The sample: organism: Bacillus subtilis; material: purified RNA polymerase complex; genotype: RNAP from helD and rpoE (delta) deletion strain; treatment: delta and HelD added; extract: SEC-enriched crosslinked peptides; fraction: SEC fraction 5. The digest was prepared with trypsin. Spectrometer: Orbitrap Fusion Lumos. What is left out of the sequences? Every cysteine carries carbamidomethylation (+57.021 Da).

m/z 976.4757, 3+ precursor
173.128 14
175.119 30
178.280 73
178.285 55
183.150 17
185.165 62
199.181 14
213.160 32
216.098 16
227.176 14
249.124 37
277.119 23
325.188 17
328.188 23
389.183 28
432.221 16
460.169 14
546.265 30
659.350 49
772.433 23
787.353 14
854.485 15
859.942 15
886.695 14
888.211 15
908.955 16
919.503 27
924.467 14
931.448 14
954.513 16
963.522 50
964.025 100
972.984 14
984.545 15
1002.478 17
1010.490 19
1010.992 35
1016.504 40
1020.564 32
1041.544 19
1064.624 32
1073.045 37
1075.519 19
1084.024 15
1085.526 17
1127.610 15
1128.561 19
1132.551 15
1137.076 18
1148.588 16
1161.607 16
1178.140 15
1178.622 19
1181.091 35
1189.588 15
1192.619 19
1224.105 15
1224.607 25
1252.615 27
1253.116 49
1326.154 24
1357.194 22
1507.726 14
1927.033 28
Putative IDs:
* EFFGSSQLSQFM[+15.9949]DQTNPLAELTHKR: 90%
Elemental formula: C128H195N35O42S | Monoisotopic mass: 2926.3920 Da | Precursor error: +4.5 ppm | Intensity explained: 27% | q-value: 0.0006 | Neutral mass: 2926.405 Da | Stretches of unproven order: E1-F2, F11-N16, P17-L18, A19-K24
Peak annotations: y1 (175.119); a2 (249.124); b2 (277.119); int(NPL) (325.188); y7 (854.485); y15++ (908.955); y16++ (972.984); y17++ (1016.504); y9 (1064.624); y18++ (1073.045); y19-NH3++ (1128.561); y19++ (1137.076); y21++ (1224.105); y21++ iso1 (1224.607); y22++ (1252.615); y22++ iso1 (1253.116); y23++ (1326.154)